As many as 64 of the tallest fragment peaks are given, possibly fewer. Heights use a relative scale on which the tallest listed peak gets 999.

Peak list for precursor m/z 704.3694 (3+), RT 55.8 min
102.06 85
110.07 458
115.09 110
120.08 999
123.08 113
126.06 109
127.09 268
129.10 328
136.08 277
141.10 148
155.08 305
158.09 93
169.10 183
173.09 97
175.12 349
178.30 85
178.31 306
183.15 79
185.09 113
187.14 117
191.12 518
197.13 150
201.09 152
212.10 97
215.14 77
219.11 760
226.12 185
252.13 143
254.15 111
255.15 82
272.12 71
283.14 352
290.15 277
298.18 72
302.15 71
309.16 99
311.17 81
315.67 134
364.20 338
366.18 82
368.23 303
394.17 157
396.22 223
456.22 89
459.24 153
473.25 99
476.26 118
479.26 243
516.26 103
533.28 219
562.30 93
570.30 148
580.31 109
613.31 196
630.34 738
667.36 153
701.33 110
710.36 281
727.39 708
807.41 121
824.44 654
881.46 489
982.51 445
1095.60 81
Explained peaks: 175.12 -> y1 +R; 476.26 -> y4 +PGF; 533.28 -> y5 +G; 630.34 -> y6 +P; 315.67 -> y6++; 727.39 -> y7 +P; 364.20 -> y7++; 824.44 -> y8 +P; 881.46 -> y9 +G; 982.51 -> y10 +T; 1095.60 -> y11 +L; 219.11 -> b2 +FA; 290.15 -> b3 +A; 701.33 -> b8; 158.09 -> y1-NH3; 459.24 -> y4-NH3; 516.26 -> y5-NH3; 613.31 -> y6-NH3; 710.36 -> y7-NH3; 807.41 -> y8-NH3; 191.12 -> a2; 127.09 -> internal GP-CO; 141.10 -> internal PA-CO; 155.08 -> internal GP; 169.10 -> internal PA; 173.09 -> internal AE-CO; 187.14 -> internal LT-CO; 197.13 -> internal LT-H2O; 201.09 -> internal AE; 212.10 -> internal GPG; 215.14 -> internal LT; 226.12 -> internal PAG; 252.13 -> internal GPP; 272.12 -> internal AAE; 283.14 -> internal PAGG; 302.15 -> internal PGF; 309.16 -> internal PGPG; 396.22 -> internal PAGGL; 456.22 -> internal PGPGF; 102.06 -> Imm-E; 120.08 -> Imm-F
Best candidate: FAAEPAGGLTTLTGPPPGPGFR (very high)
Mods: none; Molecular formula: C97H147N25O28; Calculated monoisotopic mass: 2110.0847 Da; Share of listed intensity explained: 74%; Bond coverage: 12 of 21; Source protein: Uncharacterized protein (O3P69_019454, A0AAW0SVY5); Taxon: Scylla paramamosain; Order taken from the database: F1-A2, E4-G8, L9-T11, P19-F21

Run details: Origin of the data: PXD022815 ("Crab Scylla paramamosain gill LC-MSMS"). Sample species: Scylla paramamosain. Protease for the digest: trypsin. MS instrument: Orbitrap Fusion Lumos | fragmentation: HCD.